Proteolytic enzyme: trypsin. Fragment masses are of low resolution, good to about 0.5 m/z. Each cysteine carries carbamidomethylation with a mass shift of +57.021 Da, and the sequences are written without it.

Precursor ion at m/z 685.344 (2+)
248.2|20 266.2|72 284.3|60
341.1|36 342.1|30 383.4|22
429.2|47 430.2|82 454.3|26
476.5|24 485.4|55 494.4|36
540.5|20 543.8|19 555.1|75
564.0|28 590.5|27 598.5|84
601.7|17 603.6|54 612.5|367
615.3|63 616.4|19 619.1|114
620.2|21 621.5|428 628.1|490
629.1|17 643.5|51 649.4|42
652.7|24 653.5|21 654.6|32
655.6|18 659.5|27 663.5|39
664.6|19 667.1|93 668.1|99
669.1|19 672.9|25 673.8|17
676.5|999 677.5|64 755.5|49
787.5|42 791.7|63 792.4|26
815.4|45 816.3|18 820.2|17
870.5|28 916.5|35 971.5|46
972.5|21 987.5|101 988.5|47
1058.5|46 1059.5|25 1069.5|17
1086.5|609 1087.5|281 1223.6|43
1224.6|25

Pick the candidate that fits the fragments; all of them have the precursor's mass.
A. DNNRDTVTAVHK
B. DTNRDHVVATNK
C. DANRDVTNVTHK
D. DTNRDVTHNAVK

A = DNNRDTVTAVHK. b and y ions with a match: 17 for A, 4 for B, 8 for C and 4 for D.

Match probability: 0.99
Ions assigned: 284.3 (y2), 383.4 (y3), 454.3 (y4), 755.5 (y7), 870.5 (y8), 628.1 (y11(2+)), 615.3 (b5), 815.4 (b7), 916.5 (b8), 987.5 (b9), 1086.5 (b10), 1223.6 (b11), 612.5 (b11(2+)), 266.2 (y2-18), 619.1 (y11-18(2+)), 1069.5 (b10-17), 1058.5 (a10), 676.5 (parent-18(2+)), 616.4 (b5 iso1), 816.3 (b7 iso1), 988.5 (b9 iso1), 1087.5 (b10 iso1), 1224.6 (b11 iso1)